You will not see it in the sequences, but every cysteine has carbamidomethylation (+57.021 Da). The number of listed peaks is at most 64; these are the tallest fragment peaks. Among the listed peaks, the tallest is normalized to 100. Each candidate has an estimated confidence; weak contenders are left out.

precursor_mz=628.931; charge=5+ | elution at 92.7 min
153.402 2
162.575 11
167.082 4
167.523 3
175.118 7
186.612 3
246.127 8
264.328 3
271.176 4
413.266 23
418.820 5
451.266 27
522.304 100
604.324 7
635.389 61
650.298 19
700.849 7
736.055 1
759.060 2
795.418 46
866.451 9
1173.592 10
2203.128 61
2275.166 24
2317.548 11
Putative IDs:
1. N(deam)SKPVHTTILNPHVHLIGEDAACIAYIR, probability 60%
2. NSKPVHTTILN(deam)PHVHLIGEDAACIAYIR, probability 20%
Positional isomers that this scan does not fully resolve.
Observed mass: 3139.619 Da
Peaks accounted for (top candidate):
522.304	y_4
635.389	y_5
795.418	y_6
451.266	y_3
2275.166	b_21
1173.592	b_22^2+
866.451	b_8
175.118	y_1
271.176	y_2-NH3
759.060	b_21^3+

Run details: The sample was prepared from Carassius carassius. The sample: material: brain; extract: phosphopeptides (TiO2 enrichment). Protease used: trypsin. The mass spectrometer used for acquisition was Q Exactive.